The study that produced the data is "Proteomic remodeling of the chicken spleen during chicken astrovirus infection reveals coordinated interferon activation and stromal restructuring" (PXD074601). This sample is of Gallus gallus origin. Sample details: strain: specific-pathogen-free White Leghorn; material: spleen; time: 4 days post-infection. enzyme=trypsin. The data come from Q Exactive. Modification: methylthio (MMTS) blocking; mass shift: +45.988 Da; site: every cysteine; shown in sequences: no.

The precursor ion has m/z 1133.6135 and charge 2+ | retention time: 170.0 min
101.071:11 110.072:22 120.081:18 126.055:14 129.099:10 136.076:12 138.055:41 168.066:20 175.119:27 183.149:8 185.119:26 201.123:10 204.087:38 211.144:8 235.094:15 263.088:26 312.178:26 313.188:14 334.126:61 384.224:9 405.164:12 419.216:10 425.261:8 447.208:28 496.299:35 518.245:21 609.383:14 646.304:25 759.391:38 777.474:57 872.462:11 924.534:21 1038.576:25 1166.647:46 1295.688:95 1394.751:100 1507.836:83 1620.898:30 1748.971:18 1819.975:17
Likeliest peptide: CIALAQLLVEQNFPAIAIHR (confidence 99%)
Precursor error: -0.1 ppm
Backbone bonds with an ion: 17 of 19
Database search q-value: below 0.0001
Organism: Gallus gallus
Peak identities: y1 175.119 | y2 312.178 | y3 425.261 | y4 496.299 | y5 609.383 | y7 777.474 | y8 924.534 | y9 1038.576 | y10 1166.647 | y11 1295.688 | y12 1394.751 | y13 1507.836 | y14 1620.898 | y15 1748.971 | b2 263.088 | b3 334.126 | b4 447.208 | b5 518.245 | b6 646.304 | b7 759.391 | b8 872.462 | a2 235.094 | a4 419.216 | LAQ internal 313.188 | ALAQ internal 384.224 | imm Q 101.071 | imm H 110.072 | imm F 120.081